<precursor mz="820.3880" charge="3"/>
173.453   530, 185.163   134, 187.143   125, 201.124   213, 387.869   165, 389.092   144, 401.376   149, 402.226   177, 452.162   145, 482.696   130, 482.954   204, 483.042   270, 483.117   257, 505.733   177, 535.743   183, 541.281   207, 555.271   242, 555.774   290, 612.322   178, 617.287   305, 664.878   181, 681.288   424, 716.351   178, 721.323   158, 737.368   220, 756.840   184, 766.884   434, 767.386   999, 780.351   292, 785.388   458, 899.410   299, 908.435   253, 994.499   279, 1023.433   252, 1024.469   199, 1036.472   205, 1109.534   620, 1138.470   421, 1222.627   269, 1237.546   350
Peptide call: VTFGHQNDPLIVDDQVETEM(ox)R 90%
Modified residues: oxidation on M20
Monoisotopic mass: 2458.1435 Da
Mass error: -0.5 ppm
Measured neutral mass: 2458.142 Da
Fragment matches: [(1109.534, "b10+"), (681.288, "y5+"), (1138.470, "y9+"), (1237.546, "y10+"), (617.287, "y5-CH4SO+"), (899.410, "b8+"), (780.351, "y6+"), (555.774, "b10++ isotope"), (1222.627, "b11+"), (1023.433, "y8+"), (555.271, "b10++"), (201.124, "b2+")]

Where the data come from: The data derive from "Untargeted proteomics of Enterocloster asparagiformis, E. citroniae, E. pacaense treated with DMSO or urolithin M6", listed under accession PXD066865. Sample details: material: cell lysate; treatment: vehicle (DMSO); time: 4 h. enzyme=trypsin. Recorded on Orbitrap Fusion.